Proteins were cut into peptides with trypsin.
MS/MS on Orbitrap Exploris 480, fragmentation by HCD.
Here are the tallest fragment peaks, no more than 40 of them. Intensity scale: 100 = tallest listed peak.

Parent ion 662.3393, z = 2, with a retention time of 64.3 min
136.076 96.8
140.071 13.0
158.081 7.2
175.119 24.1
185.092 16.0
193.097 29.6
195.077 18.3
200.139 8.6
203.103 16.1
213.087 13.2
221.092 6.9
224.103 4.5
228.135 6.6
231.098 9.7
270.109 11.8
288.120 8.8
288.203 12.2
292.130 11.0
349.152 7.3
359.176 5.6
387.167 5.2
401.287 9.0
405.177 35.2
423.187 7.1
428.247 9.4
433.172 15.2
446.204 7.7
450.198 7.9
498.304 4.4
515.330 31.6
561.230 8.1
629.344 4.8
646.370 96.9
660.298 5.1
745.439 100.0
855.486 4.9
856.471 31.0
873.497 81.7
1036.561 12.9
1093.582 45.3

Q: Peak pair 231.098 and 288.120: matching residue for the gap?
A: The gap equals 57.022 and corresponds to glycine (G), which has a residue mass of 57.021.

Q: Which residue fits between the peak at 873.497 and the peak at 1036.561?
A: For a gap of 163.064, the match is tyrosine (Y), with residue mass 163.063.

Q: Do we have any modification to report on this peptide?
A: No.

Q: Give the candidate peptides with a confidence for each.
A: ETGYQVMNLLR (near certain, 99%)

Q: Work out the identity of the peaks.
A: {"136.076": "imm Y", "175.119": "y1", "193.097": "internal GY-CO", "200.139": "internal QV-CO", "203.103": "a2", "213.087": "b2-H2O", "221.092": "internal GY", "228.135": "internal QV", "231.098": "b2", "270.109": "b3-H2O", "288.120": "b3", "288.203": "y2", "292.130": "internal YQ", "349.152": "internal GYQ", "359.176": "internal QVM", "401.287": "y3", "433.172": "b4-H2O", "450.198": "internal TGYQ", "498.304": "y4-NH3", "515.330": "y4", "561.230": "b5-H2O", "629.344": "y5-NH3", "646.370": "y5", "660.298": "b6-H2O", "745.439": "y6", "856.471": "y7-NH3", "873.497": "y7", "1036.561": "y8", "1093.582": "y9"}